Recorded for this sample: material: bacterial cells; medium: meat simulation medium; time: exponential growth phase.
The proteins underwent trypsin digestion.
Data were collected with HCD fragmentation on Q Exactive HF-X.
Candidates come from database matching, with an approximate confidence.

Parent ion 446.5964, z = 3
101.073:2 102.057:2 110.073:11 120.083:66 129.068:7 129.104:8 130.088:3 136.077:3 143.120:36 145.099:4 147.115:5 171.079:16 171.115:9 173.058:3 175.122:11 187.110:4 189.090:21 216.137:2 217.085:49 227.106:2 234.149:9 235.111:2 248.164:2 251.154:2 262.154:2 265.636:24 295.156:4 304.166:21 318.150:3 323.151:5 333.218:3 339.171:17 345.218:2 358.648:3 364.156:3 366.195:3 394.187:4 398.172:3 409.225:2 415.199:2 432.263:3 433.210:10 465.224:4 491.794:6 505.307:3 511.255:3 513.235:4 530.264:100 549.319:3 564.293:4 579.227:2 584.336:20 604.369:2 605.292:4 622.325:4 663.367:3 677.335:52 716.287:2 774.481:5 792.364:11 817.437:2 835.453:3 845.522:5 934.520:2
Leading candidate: AVGGAHAAVVTAVSK
ID confidence: 0.99
Mods: none | Molecular formula: C58H100N18O18 | Monoisotopic mass: 1336.7463 Da | Error: +15.7 ppm | Intensity explained: 21% | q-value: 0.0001 | Neutral mass: 1336.767 Da | Residues whose order the peaks leave open: A1-V2, G3-A5, A8-V9
Ions assigned: 143.120 a2 | 584.336 y13^2 | 110.073 imm. H | 234.149 y2 | 171.115 b2 | 129.104 y1-H2O | 491.794 y10^2 | 147.115 y1 | 845.522 y9 | 774.481 y8 | 564.293 b7 | 130.088 y1-NH3 | 505.307 y5 | 333.218 y3 | 216.137 y2-H2O | 934.520 b11 | 604.369 y6
Probably co-isolated: TDFPEER [z=2] - 175.122 y1 | 217.085 b2 | 304.166 y2 | 364.156 b3 | 433.210 y3 | 530.264 y4 | 677.335 y5 | 792.364 y6